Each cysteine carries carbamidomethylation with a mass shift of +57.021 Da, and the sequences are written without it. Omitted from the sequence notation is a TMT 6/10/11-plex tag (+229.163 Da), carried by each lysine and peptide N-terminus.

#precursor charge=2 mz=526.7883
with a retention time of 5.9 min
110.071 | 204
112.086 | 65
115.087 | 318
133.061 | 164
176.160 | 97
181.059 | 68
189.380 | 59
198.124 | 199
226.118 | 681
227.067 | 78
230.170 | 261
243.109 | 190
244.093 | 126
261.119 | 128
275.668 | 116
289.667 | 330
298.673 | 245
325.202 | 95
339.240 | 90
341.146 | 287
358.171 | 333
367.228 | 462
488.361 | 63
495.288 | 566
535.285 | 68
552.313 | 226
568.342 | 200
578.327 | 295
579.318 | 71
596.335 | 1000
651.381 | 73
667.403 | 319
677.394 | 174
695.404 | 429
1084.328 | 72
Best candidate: HQTVPQN - 0.99
Chemical formula: C42[13C]4H74N13[15N]O14; Intensity explained: 70%; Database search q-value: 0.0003; Observed mass: 1051.562 Da
What each peak is: y1 = 133.061, y2 = 261.119, y3 = 358.171, b1 = 367.228, b2 = 495.288, b3 = 596.335, b4 = 695.404, y2-H2O = 243.109, y2-NH3 = 244.093, y3-NH3 = 341.146, b3-H2O = 578.327, b4-H2O = 677.394, a3 = 568.342, int PQ-CO = 198.124, int PQ = 226.118, imm H = 110.071, cleaved tag = 230.170

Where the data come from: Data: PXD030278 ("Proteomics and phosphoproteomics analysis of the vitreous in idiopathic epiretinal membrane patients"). The material is from Homo sapiens. The sample: material: vitreous humor. Peptides were produced with trypsin as the protease. Acquisition: HCD on Orbitrap Exploris 480.